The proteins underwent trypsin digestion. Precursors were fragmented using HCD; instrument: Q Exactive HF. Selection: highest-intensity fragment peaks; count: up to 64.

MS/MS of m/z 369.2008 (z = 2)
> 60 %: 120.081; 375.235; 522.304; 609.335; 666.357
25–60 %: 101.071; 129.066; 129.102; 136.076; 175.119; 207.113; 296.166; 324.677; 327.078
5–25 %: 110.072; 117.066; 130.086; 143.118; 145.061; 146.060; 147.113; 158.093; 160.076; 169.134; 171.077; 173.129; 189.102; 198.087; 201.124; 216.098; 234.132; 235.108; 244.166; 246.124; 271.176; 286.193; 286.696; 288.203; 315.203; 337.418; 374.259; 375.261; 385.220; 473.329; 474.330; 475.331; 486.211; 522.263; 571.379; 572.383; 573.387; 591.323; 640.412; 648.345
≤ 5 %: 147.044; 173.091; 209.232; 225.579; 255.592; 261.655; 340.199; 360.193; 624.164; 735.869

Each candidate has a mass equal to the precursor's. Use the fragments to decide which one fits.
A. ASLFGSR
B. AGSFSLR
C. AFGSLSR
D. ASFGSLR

B; AGSFSLR.

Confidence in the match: very strong
Ions assigned: y1 +R 175.119 | y2 +L 288.203 | y3 +S 375.235 | y4 +F 522.304 | y4²⁺ 261.655 | y5 +S 609.335 | y6 +G 666.357 | b2 +AG 129.066 | b3 +S 216.098 | y1-NH3 158.093 | y2-NH3 271.176 | y5-H2O 591.323 | y5-H2O²⁺ 296.166 | y6-H2O 648.345 | y6-H2O²⁺ 324.677 | b3-H2O 198.087 | a2 101.071 | p-H2O²⁺ 360.193 | int. GS-CO 117.066 | int. GS 145.061 | int. SL-CO 173.129 | int. SL 201.124 | int. SF-CO 207.113 | int. SF 235.108 | immonium F 120.081